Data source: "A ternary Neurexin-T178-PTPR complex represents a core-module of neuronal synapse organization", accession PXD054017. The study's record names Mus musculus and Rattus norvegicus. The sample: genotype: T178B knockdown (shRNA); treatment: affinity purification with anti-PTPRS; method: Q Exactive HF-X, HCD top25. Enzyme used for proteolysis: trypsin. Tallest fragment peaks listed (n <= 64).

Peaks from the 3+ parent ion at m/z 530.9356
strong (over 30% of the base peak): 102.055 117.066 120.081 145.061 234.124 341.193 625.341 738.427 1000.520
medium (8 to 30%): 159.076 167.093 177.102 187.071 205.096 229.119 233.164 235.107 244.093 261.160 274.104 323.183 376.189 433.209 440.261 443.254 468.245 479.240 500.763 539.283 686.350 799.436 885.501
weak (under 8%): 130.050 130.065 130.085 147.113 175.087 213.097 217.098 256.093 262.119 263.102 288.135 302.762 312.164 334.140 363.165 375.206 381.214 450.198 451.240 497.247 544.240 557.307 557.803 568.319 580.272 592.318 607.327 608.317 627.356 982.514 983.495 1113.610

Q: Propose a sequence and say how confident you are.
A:
- SGEGFIDFIGQVH[Carbamidomethyl]K, strong

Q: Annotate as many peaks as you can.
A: {"147.113": "y1", "341.193": "y2", "440.261": "y3", "568.319": "y4", "625.341": "y5", "738.427": "y6", "885.501": "y7", "443.254": "y7²⁺", "1000.520": "y8", "500.763": "y8²⁺", "1113.610": "y9", "557.307": "y9²⁺", "145.061": "b2", "274.104": "b3", "130.085": "y1-NH3", "323.183": "y2-H2O", "608.317": "y5-NH3", "982.514": "y8-H2O", "983.495": "y8-NH3", "256.093": "b3-H2O", "117.066": "a2", "159.076": "internal-GE-CO", "177.102": "internal-GF-CO", "187.071": "internal-GE", "205.096": "internal-GF", "229.119": "internal-ID", "233.164": "internal-FI-CO", "235.107": "internal-DF-CO", "244.093": "internal-GEG", "261.160": "internal-FI", "263.102": "internal-DF", "334.140": "internal-EGF", "376.189": "internal-FID", "433.209": "internal-GFID", "479.240": "internal-GQVH[Carbamidomethyl]", "102.055": "E immonium", "120.081": "F immonium", "557.803": "y9²⁺ M+1"}